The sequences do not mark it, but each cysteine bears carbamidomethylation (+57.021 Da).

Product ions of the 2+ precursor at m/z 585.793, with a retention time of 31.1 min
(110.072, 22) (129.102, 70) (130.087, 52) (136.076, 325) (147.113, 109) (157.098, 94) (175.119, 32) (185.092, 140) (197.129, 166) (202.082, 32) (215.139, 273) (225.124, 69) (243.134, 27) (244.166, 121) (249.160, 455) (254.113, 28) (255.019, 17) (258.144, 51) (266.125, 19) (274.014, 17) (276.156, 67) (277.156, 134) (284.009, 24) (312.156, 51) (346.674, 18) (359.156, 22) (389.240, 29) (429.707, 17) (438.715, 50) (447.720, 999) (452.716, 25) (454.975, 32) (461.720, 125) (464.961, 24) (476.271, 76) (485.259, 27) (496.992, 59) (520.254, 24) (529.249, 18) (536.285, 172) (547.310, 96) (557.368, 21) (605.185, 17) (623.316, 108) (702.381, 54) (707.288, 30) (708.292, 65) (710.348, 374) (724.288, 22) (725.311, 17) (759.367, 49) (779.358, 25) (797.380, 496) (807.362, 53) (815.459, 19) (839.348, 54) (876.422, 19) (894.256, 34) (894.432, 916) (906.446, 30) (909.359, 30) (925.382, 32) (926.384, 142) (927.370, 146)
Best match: LYPSSSPYTR - high
Mods: none
Chemical formula: C53H79N13O17
Residues the ladder does not order: P7-T9
Ion assignments:
ion	m/z
immonium Y	136.08
int PS-CO	157.10
y1+	175.12
int PS	185.09
a2+	249.16
b2+	277.16
y6-H2O++	346.67
int PSSS	359.16
y8-H2O++	438.72
y8++	447.72
y9++	529.25
y4+	536.29
y5+	623.32
y6+	710.35
y7+	797.38
y8-H2O+	876.42
y8+	894.43

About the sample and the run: Taxonomy: Homo sapiens. Fragmentation = HCD.